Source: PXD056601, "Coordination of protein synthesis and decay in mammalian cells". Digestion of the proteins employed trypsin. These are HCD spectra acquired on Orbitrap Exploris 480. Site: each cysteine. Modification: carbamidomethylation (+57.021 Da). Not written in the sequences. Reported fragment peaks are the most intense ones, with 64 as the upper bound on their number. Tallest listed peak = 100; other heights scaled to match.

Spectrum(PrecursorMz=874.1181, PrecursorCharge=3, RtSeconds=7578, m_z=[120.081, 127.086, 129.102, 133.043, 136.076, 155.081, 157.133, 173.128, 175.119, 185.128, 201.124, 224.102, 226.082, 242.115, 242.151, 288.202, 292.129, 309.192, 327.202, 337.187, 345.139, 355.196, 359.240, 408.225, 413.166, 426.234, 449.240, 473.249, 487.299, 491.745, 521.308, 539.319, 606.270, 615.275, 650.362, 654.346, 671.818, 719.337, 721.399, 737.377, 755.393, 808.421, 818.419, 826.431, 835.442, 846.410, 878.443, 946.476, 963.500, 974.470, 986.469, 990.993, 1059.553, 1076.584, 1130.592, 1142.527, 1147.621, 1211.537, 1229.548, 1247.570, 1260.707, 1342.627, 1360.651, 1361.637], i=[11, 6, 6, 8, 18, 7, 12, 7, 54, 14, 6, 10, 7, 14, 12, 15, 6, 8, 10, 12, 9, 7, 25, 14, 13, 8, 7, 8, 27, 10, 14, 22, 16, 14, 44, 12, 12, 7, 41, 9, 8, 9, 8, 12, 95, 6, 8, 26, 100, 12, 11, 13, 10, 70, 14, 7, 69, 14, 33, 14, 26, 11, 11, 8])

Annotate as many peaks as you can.
175.119,y1 +R
288.202,y2 +I
359.240,y3 +A
487.299,y4 +Q
650.362,y5 +Y
721.399,y6 +A
835.442,y7 +N
963.500,y8 +Q
1076.584,y9 +L
1147.621,y10 +A
1260.707,y11 +L
155.081,b2 +GP
242.115,b3 +S
355.196,b4 +I
426.234,b5 +A
539.319,b6 +L
654.346,b7 +D
755.393,b8 +T
826.431,b9 +A
986.469,b10 +C
1360.651,b14
818.419,y7-17
946.476,y8-17
1059.553,y9-17
1130.592,y10-17
224.102,b3-18
337.187,b4-18
408.225,b5-18
521.308,b6-18
737.377,b8-18
808.421,b9-18
1229.548,b13-18
1342.627,b14-18
127.086,a2
327.202,a4
157.133,IA-28 internal
173.128,SI-28 internal
185.128,IA internal
201.124,SI internal
242.151,LQ internal
292.129,YQ internal
133.043,C(cam) immonium
136.076,Y immonium

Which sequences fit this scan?
GPSIALDTACSSSLLALQNAYQAIR, 99%

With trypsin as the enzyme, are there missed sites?
No site was missed.

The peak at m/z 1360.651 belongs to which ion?
The peak at m/z 1360.651 is b14: the first 14 residues (GPSIALDTACSSSL), charge 1+.

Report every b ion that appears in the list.
b2, b3, b4, b5, b6, b7, b8, b9, b10 and b14.

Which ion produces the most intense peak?
The peak at m/z 963.500 is the ion y8, which here means the last 8 residues (QNAYQAIR), charge 1+.